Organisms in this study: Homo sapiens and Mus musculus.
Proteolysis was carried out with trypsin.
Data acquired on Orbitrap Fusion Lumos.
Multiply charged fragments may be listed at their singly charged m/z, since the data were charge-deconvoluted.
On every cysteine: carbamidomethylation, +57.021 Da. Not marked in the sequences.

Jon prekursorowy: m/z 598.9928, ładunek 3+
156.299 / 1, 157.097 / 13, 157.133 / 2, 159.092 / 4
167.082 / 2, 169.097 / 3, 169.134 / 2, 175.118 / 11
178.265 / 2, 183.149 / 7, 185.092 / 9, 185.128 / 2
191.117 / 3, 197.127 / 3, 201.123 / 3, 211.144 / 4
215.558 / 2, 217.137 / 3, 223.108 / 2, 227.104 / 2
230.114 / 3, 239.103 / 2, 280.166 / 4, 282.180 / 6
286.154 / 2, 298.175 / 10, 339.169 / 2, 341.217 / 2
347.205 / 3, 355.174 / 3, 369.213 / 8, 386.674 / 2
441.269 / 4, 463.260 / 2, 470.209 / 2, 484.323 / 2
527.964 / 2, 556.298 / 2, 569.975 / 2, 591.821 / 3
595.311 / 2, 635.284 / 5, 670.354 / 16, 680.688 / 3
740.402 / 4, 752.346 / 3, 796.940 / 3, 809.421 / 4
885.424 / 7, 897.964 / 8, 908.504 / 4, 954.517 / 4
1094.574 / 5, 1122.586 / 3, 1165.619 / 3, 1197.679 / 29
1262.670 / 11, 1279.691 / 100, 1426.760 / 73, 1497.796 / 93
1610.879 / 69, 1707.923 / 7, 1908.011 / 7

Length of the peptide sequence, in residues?
The peptide has 16 residues.

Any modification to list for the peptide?
No, none to report.

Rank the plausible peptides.
SPLAFPAWVRPPETAR
Confidence: very high

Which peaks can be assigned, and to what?
a2	157.097
int(LA-CO)	157.133
immonium W	159.092
b2-H2O	167.082
int(PA)	169.097
y1	175.118
int(PL-CO)	183.149
b2	185.092
int(LA)	185.128
int(PL)	211.144
int(PE)	227.104
y4-NH3²⁺	230.114
b3-H2O	280.166
int(PLA)	282.180
int(WV)	286.154
b3	298.175
a4	341.217
y3	347.205
int(PAW)	355.174
b4	369.213
y8²⁺	463.260
y9²⁺	556.298
y10²⁺	591.821
y6	670.354
y13-H2O²⁺	740.402
y14-H2O²⁺	796.940
y7-NH3	809.421
y9-NH3	1094.574
y10-NH3	1165.619
y11-NH3	1262.670
y11	1279.691
y12	1426.760
y13	1497.796
y14	1610.879
y15	1707.923